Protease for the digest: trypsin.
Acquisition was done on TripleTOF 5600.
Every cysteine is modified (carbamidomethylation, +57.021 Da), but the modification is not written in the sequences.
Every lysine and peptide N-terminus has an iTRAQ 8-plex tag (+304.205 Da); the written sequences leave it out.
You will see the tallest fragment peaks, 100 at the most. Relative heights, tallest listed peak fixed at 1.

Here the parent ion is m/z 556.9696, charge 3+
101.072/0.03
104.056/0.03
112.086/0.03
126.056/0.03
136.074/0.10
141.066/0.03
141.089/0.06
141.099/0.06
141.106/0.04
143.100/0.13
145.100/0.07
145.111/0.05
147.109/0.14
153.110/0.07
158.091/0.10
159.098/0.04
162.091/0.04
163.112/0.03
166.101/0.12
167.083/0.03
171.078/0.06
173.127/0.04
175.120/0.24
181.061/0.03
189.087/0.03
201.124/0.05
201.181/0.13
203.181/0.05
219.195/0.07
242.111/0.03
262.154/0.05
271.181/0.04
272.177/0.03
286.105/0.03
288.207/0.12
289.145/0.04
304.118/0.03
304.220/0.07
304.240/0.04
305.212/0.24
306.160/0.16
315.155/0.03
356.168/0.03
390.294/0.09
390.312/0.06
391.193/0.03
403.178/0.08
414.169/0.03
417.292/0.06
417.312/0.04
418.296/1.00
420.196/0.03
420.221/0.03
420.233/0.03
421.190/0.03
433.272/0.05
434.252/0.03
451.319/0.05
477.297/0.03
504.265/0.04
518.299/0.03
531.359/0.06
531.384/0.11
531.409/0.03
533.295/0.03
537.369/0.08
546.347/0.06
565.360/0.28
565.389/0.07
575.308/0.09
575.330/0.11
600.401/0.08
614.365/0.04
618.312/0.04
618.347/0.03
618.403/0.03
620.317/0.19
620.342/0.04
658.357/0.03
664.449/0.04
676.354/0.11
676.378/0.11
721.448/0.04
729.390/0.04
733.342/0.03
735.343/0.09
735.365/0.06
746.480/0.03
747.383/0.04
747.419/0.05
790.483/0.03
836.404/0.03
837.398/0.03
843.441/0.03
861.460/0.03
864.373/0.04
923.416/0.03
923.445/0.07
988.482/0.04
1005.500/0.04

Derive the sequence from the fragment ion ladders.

Charge 3+ and m/z 556.9696 put the neutral mass of the precursor at 1667.887 Da.

Here is the y series, read from the C-terminus and starting from water plus a proton (19.018):
y1 175.120: +156.102 = R
y2 306.160: +131.040 = M
y3 420.196: +114.036 = N
y4 533.295: +113.099 = L/I
y5 620.317: +87.022 = S
y6 735.343: +115.026 = D
y7 836.404: +101.061 = T
From the last y ion up to MH+: 832.49 = unidentified residues

b series from the N-terminal end, starting value H+ (1.007):
b1 418.296: +417.289 = L/I with the terminal +304.21
b2 531.384: +113.088 = L/I
b3 618.403: +87.019 = S
b4 746.480: +128.077 = Q

Given the precursor mass, the b ion at 746.480 and the y ion at 836.404 break bonds that are 87.02 apart: S

The spectrum is assigned to ILSQSTDSLNMR, calculated mass 1667.882 Da. The steps do not tell L from I, so the letters chosen there are not shown by the ladders.

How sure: 99%
Identified fragments:
ion	m/z
y1 +R	175.120
y2 +M	306.160
y3 +N	420.196
y4 +L	533.295
y5 +S	620.317
y6 +D	735.343
y7 +T	836.404
y8 +S	923.416
b1 +I	418.296
b2 +L	531.384
b3 +S	618.403
b4 +Q	746.480
y1-NH3	158.091
y3-NH3	403.178
b3-H2O	600.401
Imm-Q	101.072
Imm-R-NH3	112.086
intact tag	305.212